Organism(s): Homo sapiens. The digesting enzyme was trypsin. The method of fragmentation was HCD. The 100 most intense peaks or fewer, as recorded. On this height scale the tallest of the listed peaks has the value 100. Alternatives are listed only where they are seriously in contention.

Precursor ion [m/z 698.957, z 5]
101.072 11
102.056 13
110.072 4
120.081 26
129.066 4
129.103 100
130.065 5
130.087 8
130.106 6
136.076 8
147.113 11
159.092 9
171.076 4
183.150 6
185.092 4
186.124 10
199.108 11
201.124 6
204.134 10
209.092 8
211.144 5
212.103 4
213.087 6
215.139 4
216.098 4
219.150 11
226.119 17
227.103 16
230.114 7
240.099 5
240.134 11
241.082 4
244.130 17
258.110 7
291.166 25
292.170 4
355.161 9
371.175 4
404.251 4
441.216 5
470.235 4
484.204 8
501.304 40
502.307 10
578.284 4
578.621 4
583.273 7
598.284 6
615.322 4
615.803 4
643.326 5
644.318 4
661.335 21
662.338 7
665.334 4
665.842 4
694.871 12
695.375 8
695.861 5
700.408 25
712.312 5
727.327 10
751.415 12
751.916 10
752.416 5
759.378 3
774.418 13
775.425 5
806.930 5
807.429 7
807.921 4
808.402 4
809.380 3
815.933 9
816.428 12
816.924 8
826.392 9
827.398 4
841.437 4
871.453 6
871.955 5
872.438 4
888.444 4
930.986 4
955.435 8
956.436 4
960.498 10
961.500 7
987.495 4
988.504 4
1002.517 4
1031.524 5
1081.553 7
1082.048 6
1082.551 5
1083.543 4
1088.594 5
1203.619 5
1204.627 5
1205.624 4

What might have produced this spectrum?
KDPEQEVEKFVTSNTQELGKDKWLC[Carbamidomethyl]PLSGK (99%)

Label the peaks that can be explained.
immonium Q	101.072
immonium E	102.056
immonium F	120.081
y1-H2O	129.103
y1-NH3	130.087
y1-H2O isotope	130.106
y1	147.113
immonium W	159.092
internal PL-CO	183.150
internal DP-CO	185.092
y2-H2O	186.124
internal VT	201.124
y2	204.134
internal PL	211.144
internal TQ-H2O	212.103
internal DP	213.087
internal NT	216.098
b2-H2O	226.119
b2-NH3	227.103
internal TQ	230.114
internal EQ-H2O	240.099
b2	244.130
internal EQ	258.110
y3	291.166
y3 isotope	292.170
b6-H2O++	355.161
internal LC[Carbamidomethyl]P	371.175
y4	404.251
internal PEQE	484.204
y5	501.304
y5 isotope	502.307
b15+++	578.284
b15+++ isotope	578.621
internal PEQEV	583.273
b5	598.284
b10++	615.803
y6-H2O	643.326
y6	661.335
y6 isotope	662.338
b11++	665.334
y12++	694.871
y12++ isotope	695.375
internal PEQEVE	712.312
b6	727.327
y13++	751.415
y13++ isotope	751.916
y13++ 2nd isotope	752.416
b13++	759.378
y7	774.418
y7 isotope	775.425
y14-H2O++	806.930
y14-NH3++	807.429
y14++	815.933
y14++ isotope	816.428
y14++ 2nd isotope	816.924
b7	826.392
b7 isotope	827.398
y15-NH3++	871.453
y15-NH3++ isotope	871.955
b8	955.435
b8 isotope	956.436
y8	960.498
y8 isotope	961.500
y19++	1081.553
y19++ isotope	1082.048
y19++ 2nd isotope	1082.551
y9	1088.594
y10	1203.619
y21++	1204.627

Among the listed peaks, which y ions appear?
y1, y2, y3, y4, y5, y6, y7, y8, y9, y10, y12, y13, y14, y19 and y21.

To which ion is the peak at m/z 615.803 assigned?
m/z 615.803 is due to b10++, that is, the first 10 residues (KDPEQEVEKF), charge 2+.

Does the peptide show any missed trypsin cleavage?
4 skipped, after K1, K9, K20 and K22.